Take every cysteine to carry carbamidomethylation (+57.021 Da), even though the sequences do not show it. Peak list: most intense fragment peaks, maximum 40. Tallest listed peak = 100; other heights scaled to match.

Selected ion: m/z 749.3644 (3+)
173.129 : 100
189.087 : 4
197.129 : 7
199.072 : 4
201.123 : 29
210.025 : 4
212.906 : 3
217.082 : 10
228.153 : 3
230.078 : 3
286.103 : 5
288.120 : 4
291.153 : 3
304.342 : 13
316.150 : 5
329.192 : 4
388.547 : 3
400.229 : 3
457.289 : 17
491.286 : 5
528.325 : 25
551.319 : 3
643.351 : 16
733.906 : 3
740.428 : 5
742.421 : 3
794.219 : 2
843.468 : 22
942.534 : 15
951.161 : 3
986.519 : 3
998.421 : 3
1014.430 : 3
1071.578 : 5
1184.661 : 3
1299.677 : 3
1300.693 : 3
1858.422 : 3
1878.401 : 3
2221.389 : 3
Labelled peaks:
m/z 457.29: y4
m/z 528.33: y5
m/z 643.35: y6
m/z 742.42: y7
m/z 843.47: y8
m/z 942.53: y9
m/z 1071.58: y10
m/z 1184.66: y11
m/z 201.12: b2
m/z 316.15: b3
m/z 173.13: a2
m/z 189.09: TS internal
m/z 199.07: DT-H2O internal
m/z 217.08: DT internal
m/z 288.12: SEA internal
Best match: TVDTSEAGDADLEVTVDAPGRK
Match probability: 99%
PTMs: none; Molecular formula: C92H152N26O39; Mass error: +0.2 ppm

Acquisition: Proteolytic enzyme: trypsin. Instrument: Q Exactive.